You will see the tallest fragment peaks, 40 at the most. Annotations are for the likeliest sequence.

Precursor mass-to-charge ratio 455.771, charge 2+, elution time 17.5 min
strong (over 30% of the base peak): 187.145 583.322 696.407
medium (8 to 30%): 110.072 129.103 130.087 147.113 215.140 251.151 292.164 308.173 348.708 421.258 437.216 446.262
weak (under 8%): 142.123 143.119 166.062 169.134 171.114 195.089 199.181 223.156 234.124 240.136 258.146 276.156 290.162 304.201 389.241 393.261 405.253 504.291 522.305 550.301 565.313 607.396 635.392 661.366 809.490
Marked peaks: y1+ +K at 147.113, y2+ +E at 276.156, y3+ +I at 389.241, y4+ +G at 446.262, y5+ +H at 583.322, y5++ at 292.164, y6+ +L at 696.407, y6++ at 348.708, y7+ +L at 809.490, y7++ at 405.253, b2+ +TL at 215.140, b5+ +LHG at 522.305, b6+ +I at 635.392, y1-H2O+ at 129.103, y1-NH3+ at 130.087, y2-H2O+ at 258.146, y5-H2O+ at 565.313, b5-H2O+ at 504.291, a2+ at 187.145, a6+ at 607.396, int(GI-CO) at 143.119, int(GI) at 171.114, int(HG) at 195.089, int(LH-CO) at 223.156, int(LH) at 251.151, int(LHG) at 308.173, int(LLHG) at 421.258, int(HGIE) at 437.216, H immonium at 110.072
Top hit: TLLHGIEK - 99%
Elemental formula: C41H71N11O12; Monoisotopic mass: 909.5284 Da; Bonds covered: 7 of 7; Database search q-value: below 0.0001; Measured neutral mass: 909.527 Da; Order taken from the database: none

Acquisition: The proteins had been digested by trypsin. Fragmented using HCD.